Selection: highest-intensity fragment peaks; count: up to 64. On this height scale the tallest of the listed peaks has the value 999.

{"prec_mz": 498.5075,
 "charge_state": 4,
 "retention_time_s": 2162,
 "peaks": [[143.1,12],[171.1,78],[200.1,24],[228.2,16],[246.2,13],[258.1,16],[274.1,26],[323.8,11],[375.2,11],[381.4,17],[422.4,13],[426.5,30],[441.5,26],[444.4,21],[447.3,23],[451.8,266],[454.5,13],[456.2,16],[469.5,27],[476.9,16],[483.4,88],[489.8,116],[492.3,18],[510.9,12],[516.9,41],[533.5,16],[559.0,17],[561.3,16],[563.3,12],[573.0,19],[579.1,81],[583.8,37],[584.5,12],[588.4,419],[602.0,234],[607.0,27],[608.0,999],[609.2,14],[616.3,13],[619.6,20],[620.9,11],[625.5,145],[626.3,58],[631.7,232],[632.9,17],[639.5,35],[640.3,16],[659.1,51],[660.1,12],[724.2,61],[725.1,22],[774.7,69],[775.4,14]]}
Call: VASWTPHFIGANFAHHAK
ID confidence: 0.99
Modifications: none
Bonds covered: 6 of 17
Protein: Glycosyltransferase, group 1 family protein (H641_03727, U1GGB8)
Position in protein: 441-458
Neutral mass: 1990.001 Da
Order not shown by the fragments: P6-H7, F8-K18
Annotated peaks: 608.0 [y16(3+)] | 602.0 [y16-H2O(3+) or y16-NH3(3+)] | 631.7 [y17(3+)] | 625.5 [y17-H2O(3+)] | 579.1 [y15(3+)] | 171.1 [b2] | 774.7 [y14(2+)] | 724.2 [y13(2+)] | 607.0 [y11(2+)] | 200.1 [y2-H2O]

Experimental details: Sampled organism(s): Cutibacterium granulosum DSM 20700. Digestion was done with trypsin. MS instrument: Orbitrap Fusion Lumos | fragmentation: CID. MS2 resolution: low (0.5 m/z tolerance).